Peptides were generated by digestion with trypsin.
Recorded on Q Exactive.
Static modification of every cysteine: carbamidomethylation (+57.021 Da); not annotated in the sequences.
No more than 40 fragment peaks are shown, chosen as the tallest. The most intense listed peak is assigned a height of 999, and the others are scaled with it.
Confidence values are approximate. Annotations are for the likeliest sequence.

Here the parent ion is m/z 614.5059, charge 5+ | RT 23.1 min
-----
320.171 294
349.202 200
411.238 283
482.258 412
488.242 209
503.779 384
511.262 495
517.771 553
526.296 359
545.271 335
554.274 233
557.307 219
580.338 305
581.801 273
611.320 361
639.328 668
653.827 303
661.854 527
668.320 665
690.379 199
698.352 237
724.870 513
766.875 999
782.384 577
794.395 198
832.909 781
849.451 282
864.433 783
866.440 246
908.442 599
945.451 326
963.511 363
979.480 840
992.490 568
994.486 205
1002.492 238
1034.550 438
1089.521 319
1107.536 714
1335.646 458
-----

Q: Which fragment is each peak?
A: b5^2 (320.171) | b9^2 (482.258) | b4 (511.262) | b10^2 (517.771) | y9-18^2 (545.271) | y9^2 (554.274) | b11^2 (581.801) | b5 (639.328) | y11^2 (668.320) | y12^2 (724.870) | y13^2 (782.384) | y6 (794.395) | y14^2 (832.909) | y7 (908.442) | y17-17^2 (945.451) | b9 (963.511) | y8 (979.480) | b10 (1034.550) | y9-18 (1089.521) | y9 (1107.536) | y11 (1335.646)

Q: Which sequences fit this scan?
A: IM(+15.99)IHQPLGGAQGGQTDIDIQANEMLHHK, near certain

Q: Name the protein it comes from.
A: ATP-dependent Clp protease proteolytic subunit 5, chloroplastic (CLPP5, Q9S834), residues 215 to 242; the same sequence is also encoded elsewhere (other genes: 1).